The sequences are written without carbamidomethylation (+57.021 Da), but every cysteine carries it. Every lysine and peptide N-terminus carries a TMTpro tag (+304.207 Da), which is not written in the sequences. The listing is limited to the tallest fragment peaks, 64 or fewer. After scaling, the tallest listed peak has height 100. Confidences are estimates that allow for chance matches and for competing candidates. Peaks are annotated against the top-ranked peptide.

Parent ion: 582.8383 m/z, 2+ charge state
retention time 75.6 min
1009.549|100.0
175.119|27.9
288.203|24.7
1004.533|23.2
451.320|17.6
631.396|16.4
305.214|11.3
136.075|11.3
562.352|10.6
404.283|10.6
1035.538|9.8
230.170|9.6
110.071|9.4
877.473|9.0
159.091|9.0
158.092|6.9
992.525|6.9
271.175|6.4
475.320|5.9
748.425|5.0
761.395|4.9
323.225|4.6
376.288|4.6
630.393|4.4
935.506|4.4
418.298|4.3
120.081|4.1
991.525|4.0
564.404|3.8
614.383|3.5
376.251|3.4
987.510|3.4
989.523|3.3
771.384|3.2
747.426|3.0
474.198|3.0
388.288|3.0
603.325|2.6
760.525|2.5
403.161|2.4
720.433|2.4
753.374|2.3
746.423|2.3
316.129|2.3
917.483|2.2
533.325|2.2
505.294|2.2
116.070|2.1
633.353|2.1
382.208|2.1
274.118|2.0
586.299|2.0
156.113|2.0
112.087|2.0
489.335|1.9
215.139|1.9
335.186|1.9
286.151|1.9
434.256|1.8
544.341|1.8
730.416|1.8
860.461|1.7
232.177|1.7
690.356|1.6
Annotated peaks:
m/z 112.087: immonium R-NH3
m/z 158.092: y1-NH3
m/z 159.091: immonium W
m/z 175.119: y1
m/z 271.175: y2-NH3
m/z 288.203: y2
m/z 305.214: intact tag
m/z 376.288: a1
m/z 403.161: SWE internal
m/z 404.283: b1
m/z 474.198: ASWE internal
m/z 475.320: b2
m/z 544.341: b3-H2O
m/z 562.352: b3
m/z 586.299: y4-NH3
m/z 603.325: y4
m/z 690.356: y5
m/z 720.433: a4
m/z 730.416: b4-H2O
m/z 748.425: b4
m/z 761.395: y6
m/z 877.473: b5
Putative peptide: VASWELR (high)
Precursor error: -0.3 ppm
Residues the ladder does not order: none

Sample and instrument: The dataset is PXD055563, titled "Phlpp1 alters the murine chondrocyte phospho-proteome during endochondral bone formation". The sample derives from Mus musculus. Experimental condition: material: chondrocytes; extract: total protein (unenriched); fraction: 07. Protein cleavage by trypsin. The peptides were measured on Orbitrap Fusion Lumos.